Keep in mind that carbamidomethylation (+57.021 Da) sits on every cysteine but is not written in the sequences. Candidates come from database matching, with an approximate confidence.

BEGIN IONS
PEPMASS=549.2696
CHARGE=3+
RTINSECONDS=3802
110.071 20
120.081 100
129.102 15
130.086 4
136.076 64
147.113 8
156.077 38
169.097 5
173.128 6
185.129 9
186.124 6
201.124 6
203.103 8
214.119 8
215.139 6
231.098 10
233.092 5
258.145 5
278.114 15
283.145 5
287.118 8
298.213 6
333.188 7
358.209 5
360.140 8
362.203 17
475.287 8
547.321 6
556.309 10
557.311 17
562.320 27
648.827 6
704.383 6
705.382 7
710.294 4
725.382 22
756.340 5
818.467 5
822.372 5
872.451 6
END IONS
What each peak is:
- 147.113: y1+ +K
- 362.203: y3+ +SQ
- 475.287: y4+ +I
- 562.320: y5+ +S
- 725.382: y6+ +Y
- 872.451: y7+ +F
- 231.098: b2+ +TE
- 360.140: b3+ +E
- 129.102: y1-H2O+
- 130.086: y1-NH3+
- 258.145: y2-NH3+
- 756.340: b7-H2O+
- 203.103: a2+
- 173.128: internal-SI-CO
- 201.124: internal-SI
- 215.139: internal-LT
- 120.081: Imm-F
- 136.076: Imm-Y
Possible peptides: {"TEELTEAFYSISQK": "99%"}
Modifications: none
Molecular formula: C73H112N16O27
Intensity explained: 62%
Cleavages seen: 8 of 13
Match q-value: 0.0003
Measured neutral mass: 1644.787 Da

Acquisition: The protein sample was treated with trypsin for digestion. The instrument in this experiment was Orbitrap Exploris 480; ions were fragmented by HCD.